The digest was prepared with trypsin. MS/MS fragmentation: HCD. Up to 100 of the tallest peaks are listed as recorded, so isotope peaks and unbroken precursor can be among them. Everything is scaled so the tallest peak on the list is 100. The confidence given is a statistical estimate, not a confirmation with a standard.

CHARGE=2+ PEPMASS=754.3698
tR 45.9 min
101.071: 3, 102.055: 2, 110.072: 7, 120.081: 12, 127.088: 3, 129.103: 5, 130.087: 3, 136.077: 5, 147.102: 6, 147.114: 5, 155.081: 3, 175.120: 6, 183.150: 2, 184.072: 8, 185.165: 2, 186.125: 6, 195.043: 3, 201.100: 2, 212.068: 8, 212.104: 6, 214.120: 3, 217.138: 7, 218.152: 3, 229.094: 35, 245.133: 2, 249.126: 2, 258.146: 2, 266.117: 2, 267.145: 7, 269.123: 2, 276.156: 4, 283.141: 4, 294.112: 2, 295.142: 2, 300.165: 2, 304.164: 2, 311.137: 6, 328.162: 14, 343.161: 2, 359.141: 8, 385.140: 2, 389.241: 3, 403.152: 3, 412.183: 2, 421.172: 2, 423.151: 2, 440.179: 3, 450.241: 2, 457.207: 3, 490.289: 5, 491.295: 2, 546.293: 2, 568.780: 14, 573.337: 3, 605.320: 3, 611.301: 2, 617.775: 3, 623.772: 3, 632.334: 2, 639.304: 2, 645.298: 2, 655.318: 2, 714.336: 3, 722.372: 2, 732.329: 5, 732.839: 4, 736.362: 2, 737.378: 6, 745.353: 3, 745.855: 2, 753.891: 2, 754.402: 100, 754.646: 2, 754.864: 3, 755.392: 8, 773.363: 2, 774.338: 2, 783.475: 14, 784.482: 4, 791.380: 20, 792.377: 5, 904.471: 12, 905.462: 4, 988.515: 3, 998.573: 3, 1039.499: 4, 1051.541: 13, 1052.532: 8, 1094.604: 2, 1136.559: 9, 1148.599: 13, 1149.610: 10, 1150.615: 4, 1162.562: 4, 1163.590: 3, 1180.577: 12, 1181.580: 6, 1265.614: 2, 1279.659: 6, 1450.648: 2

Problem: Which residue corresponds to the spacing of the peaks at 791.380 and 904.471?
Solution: A residue mass of 113.084, that of leucine or isoleucine (L/I), matches the observed gap of 113.091.

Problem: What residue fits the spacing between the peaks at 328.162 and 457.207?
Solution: The gap equals 129.045 and corresponds to glutamate (E), which has a residue mass of 129.043.

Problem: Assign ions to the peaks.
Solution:
147.114 → y1+ +K
276.156 → y2+ +E
389.241 → y3+ +I
490.289 → y4+ +T
605.320 → y5+ +D
791.380 → y7+ +GE
904.471 → y8+ +L
1051.541 → y9+ +F
1180.577 → y10+ +E
1279.659 → y11+ +V
229.094 → b2+ +NN
328.162 → b3+ +V
457.207 → b4+ +E
129.103 → y1-H2O+
130.087 → y1-NH3+
258.146 → y2-H2O+
773.363 → y7-H2O+
1162.562 → y10-H2O+
212.068 → b2-NH3+
311.137 → b3-NH3+
440.179 → b4-NH3+
201.100 → a2+
300.165 → a3+
186.125 → internal NV-CO
214.120 → internal NV
343.161 → internal NVE
102.055 → immonium E
120.081 → immonium F
491.295 → y4+ iso1
792.377 → y7+ iso1
1181.580 → y10+ iso1

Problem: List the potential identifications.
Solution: NNVEFLGEDTIEK
How sure: high

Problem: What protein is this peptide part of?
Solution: tRNA threonylcarbamoyladenosine dehydratase 2 (TCD2, P36101), residues 71 to 83.